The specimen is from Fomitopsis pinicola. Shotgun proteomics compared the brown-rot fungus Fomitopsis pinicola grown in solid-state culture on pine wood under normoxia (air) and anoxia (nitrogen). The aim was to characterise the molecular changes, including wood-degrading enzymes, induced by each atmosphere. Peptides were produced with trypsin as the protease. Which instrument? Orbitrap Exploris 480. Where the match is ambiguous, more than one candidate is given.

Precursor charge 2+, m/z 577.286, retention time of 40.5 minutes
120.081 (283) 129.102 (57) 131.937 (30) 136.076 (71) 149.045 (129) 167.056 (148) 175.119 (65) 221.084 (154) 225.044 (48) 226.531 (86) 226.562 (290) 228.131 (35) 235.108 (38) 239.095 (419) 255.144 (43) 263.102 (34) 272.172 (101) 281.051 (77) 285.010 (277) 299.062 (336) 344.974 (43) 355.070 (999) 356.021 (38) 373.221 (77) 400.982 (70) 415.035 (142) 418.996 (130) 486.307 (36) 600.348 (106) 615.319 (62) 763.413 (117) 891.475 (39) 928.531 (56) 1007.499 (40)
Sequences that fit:
1. FDQYNITPR	0.99
Explained intensity: 22%; Bond coverage: 7 of 8; Order not shown by the fragments: F1-D2
Assigned peaks: immonium F = 120.081, immonium Y = 136.076, y1 = 175.119, a2 = 235.108, y2-NH3 = 255.144, b2 = 263.102, y2 = 272.172, y3 = 373.221, y4 = 486.307, y5 = 600.348, y6 = 763.413, y7 = 891.475